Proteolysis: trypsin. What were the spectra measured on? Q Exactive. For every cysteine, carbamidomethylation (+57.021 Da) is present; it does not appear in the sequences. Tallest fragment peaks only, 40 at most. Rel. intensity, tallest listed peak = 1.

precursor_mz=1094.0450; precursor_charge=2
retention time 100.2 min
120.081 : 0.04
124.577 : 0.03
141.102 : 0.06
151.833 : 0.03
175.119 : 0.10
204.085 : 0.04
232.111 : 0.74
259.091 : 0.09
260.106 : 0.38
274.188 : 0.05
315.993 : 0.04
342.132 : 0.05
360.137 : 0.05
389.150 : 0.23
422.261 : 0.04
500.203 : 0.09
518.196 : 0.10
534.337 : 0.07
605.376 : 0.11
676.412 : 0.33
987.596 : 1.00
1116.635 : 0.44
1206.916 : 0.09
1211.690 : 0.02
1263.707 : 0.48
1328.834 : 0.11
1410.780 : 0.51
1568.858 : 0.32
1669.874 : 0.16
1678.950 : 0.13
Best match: CVEETGTFFEPTLAALFVR - high
Modified residues: only the fixed ones | Monoisotopic mass: 2186.0718 Da | Share of listed intensity explained: 87% | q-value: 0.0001 | Precursor neutral mass: 2186.075 Da | Residues the ladder does not order: C1-V2, G6-T7, P11-L13, L16-F17
Fragment assignments: imm(F) (120.081) | y1 (175.119) | a2 (232.111) | int(EE) (259.091) | b2 (260.106) | y2 (274.188) | int(EET) (360.137) | b3 (389.150) | b4 (518.196) | y4 (534.337) | y5 (605.376) | y6 (676.412) | y9 (987.596) | y10 (1116.635) | y11 (1263.707) | y12 (1410.780) | y14 (1568.858) | y15 (1669.874)